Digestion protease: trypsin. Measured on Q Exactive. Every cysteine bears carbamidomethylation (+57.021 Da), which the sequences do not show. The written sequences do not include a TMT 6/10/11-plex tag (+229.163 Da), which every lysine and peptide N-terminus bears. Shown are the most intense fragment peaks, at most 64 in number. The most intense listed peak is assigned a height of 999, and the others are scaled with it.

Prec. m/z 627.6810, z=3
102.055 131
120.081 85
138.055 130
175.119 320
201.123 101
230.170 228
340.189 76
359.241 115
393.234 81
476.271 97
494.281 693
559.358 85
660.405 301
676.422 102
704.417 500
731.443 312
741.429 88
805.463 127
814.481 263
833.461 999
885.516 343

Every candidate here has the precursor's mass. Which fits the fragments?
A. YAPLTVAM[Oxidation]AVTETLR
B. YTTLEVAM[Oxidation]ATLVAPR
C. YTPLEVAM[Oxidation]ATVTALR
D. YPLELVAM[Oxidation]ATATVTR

Answer: C

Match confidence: 0.99
Peaks accounted for: 833.461 is b5, 494.281 is b2, 704.417 is b4, 885.516 is y9-CH4SO, 175.119 is y1, 731.443 is y7, 660.405 is y6, 814.481 is y8-CH4SO, 230.170 is intact tag, 102.055 is imm E, 805.463 is a5, 359.241 is y3, 676.422 is a4, 201.123 is TV internal, 476.271 is b2-H2O, 559.358 is y5, 393.234 is b1, 340.189 is PLE internal